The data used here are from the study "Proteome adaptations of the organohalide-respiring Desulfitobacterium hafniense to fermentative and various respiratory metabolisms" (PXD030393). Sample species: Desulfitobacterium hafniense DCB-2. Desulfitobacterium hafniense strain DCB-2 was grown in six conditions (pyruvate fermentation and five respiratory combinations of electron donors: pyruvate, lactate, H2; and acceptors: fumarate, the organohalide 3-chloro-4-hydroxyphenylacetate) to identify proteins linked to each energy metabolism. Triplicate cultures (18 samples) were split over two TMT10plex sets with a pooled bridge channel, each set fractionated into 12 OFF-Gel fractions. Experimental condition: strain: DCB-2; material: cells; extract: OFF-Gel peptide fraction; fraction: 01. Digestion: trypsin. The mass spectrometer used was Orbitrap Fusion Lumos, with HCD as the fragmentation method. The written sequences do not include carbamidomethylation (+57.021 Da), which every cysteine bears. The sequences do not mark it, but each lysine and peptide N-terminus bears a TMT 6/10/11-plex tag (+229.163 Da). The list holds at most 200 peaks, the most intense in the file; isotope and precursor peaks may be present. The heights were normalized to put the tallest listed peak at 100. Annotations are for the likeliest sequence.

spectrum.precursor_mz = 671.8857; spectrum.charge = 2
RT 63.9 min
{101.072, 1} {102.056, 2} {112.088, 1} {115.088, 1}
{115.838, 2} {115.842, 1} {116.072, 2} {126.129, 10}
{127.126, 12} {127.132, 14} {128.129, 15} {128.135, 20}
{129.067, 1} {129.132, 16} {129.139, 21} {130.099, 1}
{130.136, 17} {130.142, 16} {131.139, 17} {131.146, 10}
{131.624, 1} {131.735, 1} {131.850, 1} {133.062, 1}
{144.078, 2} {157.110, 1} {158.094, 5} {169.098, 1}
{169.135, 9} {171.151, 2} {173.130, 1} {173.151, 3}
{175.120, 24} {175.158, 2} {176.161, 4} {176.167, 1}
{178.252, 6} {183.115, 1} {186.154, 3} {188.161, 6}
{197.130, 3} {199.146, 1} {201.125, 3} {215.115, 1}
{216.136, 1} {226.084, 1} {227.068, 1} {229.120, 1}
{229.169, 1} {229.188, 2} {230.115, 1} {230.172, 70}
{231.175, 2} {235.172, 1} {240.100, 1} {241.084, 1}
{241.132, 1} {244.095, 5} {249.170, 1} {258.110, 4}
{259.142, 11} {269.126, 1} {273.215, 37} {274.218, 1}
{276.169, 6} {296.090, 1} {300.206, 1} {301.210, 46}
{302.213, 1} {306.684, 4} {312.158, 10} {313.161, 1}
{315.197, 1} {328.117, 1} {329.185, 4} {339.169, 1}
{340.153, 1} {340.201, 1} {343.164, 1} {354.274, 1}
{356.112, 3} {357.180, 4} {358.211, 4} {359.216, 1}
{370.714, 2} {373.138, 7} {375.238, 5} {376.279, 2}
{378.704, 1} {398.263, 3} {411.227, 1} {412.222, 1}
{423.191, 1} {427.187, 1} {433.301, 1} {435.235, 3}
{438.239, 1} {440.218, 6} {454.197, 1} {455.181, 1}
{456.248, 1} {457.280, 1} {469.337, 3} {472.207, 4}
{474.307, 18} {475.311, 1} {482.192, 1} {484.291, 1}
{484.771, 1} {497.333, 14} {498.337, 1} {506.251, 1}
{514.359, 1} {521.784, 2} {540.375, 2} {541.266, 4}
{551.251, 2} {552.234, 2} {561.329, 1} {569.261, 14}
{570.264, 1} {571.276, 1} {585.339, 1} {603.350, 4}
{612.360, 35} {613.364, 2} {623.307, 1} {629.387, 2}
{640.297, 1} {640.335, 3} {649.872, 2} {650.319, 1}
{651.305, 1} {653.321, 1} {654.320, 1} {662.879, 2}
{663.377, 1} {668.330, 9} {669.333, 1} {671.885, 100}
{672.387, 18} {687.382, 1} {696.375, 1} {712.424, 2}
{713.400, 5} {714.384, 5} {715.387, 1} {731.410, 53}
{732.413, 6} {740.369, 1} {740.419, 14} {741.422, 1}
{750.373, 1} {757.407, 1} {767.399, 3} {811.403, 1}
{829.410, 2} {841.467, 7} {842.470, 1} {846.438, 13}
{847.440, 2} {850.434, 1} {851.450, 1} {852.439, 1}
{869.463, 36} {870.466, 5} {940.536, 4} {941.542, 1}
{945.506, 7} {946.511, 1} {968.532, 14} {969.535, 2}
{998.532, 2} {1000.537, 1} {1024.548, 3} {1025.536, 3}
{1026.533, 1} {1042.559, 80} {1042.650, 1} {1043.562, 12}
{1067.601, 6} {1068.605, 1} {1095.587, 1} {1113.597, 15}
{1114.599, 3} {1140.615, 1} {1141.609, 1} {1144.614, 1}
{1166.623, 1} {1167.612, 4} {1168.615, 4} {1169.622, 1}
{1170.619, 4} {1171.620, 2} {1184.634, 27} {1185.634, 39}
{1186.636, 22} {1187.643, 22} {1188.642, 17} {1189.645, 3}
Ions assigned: y1 +R (175.120), y2 +T (276.169), y3 +V (375.238), y4 +V (474.307), y5 +E (603.350), y6 +Q (731.410), y7 +D (846.438), y8 +V (945.506), y9 +P (1042.559), y9^2 (521.784), b1 +A (301.210), b2 +P (398.263), b3 +V (497.333), b4 +D (612.360), b5 +Q (740.419), b6 +E (869.463), b7 +V (968.532), b8 +V (1067.601), y1-H2O (157.110), y1-NH3 (158.094), y2-NH3 (259.142), y3-NH3 (358.211), y4-NH3 (457.280), y5-H2O (585.339), y6-H2O (713.400), y6-NH3 (714.384), y7-NH3 (829.410), y9-H2O (1024.548), y9-NH3 (1025.536), b6-H2O (851.450), b6-NH3 (852.439), a1 (273.215), a3 (469.337), a5 (712.424), a6 (841.467), a7 (940.536), precursor-H2O^2 (662.879), precursor^2 (671.885), internal-PV-CO (169.135), internal-VV-CO (171.151), internal-VT-CO (173.130), internal-VT-H2O (183.115), internal-PV (197.130), internal-VV (199.146), internal-VT (201.125), internal-EV (229.120), internal-QE-CO (230.115), internal-QE-H2O (240.100), internal-DQ (244.095), internal-QE (258.110), internal-PVD (312.158), internal-QEV-H2O (339.169), internal-VDQ (343.164), internal-QEV (357.180), internal-DQE (373.138), internal-PVDQ (440.218), internal-QEVV (456.248), internal-VDQE (472.207), internal-PVDQE (569.261), internal-PVDQEV (668.330), immonium Q (101.072), immonium E (102.056), immonium R-NH3 (112.088), intact tag (230.172), tag reporter (126.129), tag reporter (127.126), tag reporter (127.132), tag reporter (128.129), tag reporter (128.135), tag reporter (129.132), tag reporter (129.139), tag reporter (130.136), tag reporter (130.142), tag reporter (131.139), tag reporter (131.146), intact tag M+1 (231.175), a1 M+1 (274.218), b1 M+1 (302.213), internal-PVD M+1 (313.161), y3-NH3 M+1 (359.216), y4 M+1 (475.311), b3 M+1 (498.337), internal-PVDQE M+1 (570.264), b4 M+1 (613.364), precursor-H2O^2 M+1 (663.377), internal-PVDQEV M+1 (669.333), precursor^2 M+1 (672.387), y6-NH3 M+1 (715.387), y6 M+1 (732.413), b5 M+1 (741.422), a6 M+1 (842.470), y7 M+1 (847.440), b6 M+1 (870.466), a7 M+1 (941.542), y8 M+1 (946.511), b7 M+1 (969.535), y9-NH3 M+1 (1026.533), y9 M+1 (1043.562), b8 M+1 (1068.605)
ID: APVDQEVVTR
Conf.: confident
Other contenders: none close
Calculated mass: 1341.7455 Da; Explained intensity: 77%; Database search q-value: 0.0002; Protein match: Baseplate J family protein (Dhaf_4812, B8FZ55); Order not shown by the fragments: none